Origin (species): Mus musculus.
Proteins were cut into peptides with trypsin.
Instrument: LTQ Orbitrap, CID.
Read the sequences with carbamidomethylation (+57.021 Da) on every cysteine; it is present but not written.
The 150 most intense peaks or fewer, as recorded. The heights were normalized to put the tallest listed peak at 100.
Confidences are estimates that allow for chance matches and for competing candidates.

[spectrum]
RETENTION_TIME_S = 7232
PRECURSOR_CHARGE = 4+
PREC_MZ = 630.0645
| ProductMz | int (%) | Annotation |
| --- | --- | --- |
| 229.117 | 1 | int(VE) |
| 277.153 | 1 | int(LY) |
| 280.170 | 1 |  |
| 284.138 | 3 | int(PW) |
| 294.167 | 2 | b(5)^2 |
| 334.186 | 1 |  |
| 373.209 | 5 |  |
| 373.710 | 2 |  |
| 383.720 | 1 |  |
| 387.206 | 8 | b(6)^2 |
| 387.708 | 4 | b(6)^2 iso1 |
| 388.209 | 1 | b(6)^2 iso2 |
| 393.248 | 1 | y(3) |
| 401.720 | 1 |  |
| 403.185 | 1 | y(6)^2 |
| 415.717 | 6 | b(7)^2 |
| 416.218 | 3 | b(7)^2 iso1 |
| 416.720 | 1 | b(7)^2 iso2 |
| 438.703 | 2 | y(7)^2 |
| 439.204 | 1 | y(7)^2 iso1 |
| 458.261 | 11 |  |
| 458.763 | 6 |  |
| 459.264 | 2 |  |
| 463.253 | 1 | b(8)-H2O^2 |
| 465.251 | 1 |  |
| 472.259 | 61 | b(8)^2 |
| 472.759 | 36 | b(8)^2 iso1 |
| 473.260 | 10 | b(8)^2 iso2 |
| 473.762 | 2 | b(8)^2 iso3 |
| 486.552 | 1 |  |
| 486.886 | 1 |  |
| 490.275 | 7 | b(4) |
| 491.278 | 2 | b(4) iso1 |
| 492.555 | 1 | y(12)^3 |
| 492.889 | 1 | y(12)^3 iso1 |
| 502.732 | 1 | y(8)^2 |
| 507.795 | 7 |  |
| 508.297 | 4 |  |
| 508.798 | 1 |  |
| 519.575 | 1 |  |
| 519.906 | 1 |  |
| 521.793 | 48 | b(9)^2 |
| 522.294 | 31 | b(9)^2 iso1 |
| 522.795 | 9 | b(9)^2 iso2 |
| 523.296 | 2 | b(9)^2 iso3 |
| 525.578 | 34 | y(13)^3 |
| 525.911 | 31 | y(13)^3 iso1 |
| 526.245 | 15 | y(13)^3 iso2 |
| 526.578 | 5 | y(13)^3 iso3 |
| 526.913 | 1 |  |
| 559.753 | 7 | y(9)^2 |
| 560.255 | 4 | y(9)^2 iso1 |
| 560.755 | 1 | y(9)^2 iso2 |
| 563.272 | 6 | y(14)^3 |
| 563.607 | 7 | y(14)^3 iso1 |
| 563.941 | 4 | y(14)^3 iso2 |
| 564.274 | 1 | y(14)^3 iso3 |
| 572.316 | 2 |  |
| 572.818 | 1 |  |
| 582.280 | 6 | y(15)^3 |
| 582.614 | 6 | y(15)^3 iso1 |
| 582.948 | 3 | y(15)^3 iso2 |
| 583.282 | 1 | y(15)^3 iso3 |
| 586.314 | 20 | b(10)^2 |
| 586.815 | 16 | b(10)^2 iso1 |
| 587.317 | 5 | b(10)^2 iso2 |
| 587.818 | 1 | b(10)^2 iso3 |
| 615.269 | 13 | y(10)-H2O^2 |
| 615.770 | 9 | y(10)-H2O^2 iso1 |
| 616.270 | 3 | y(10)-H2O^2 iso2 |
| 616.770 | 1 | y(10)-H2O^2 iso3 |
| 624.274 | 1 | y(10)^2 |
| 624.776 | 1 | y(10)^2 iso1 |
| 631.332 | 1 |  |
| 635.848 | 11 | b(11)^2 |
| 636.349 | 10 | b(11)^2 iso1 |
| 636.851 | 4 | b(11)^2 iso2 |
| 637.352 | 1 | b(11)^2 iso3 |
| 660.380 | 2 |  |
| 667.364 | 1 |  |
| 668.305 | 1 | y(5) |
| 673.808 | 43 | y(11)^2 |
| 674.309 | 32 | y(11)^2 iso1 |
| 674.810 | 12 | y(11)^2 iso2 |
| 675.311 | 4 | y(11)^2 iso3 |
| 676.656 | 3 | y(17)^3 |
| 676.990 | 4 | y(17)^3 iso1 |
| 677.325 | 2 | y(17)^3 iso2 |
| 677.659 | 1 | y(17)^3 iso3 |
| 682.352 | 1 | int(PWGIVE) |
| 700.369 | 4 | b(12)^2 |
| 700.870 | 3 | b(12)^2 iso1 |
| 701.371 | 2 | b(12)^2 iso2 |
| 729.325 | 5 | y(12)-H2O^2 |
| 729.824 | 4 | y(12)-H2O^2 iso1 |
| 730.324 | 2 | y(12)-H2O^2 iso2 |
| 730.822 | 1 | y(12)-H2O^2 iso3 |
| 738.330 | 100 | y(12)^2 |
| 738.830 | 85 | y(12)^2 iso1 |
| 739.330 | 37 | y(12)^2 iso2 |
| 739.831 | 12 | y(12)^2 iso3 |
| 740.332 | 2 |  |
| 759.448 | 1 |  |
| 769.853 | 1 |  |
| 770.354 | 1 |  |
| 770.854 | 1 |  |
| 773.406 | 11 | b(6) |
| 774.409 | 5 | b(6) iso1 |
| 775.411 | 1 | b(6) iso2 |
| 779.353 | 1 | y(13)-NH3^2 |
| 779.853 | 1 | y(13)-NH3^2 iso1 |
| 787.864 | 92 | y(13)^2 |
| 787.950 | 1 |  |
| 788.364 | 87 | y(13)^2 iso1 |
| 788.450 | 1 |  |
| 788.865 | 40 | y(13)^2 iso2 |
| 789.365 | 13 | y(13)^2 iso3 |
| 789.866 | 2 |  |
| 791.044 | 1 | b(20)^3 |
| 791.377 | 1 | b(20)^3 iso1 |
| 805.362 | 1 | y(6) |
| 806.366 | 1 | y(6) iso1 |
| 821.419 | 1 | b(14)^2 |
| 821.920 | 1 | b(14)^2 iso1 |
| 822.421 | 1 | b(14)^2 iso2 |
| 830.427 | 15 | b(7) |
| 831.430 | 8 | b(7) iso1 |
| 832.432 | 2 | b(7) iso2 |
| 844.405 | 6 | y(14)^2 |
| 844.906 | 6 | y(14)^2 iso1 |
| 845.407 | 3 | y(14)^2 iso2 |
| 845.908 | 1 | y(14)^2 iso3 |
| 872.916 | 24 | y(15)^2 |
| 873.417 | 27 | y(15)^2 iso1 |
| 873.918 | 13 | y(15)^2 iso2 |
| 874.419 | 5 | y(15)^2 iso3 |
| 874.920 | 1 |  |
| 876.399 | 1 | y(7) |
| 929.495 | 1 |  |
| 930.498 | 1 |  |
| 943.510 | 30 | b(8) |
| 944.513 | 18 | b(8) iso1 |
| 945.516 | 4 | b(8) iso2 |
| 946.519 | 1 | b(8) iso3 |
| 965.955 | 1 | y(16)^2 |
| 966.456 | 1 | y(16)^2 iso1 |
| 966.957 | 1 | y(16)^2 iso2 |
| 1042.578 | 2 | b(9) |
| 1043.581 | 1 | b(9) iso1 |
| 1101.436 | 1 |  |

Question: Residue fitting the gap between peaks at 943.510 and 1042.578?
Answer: The match is valine (V): gap 99.068, residue mass 99.068.

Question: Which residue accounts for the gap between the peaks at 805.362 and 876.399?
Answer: That is a gap of 71.037, so it matches alanine (A) (residue mass 71.037).

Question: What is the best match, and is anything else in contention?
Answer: GRLYPWGIVEVENQAHCDFVK - 99%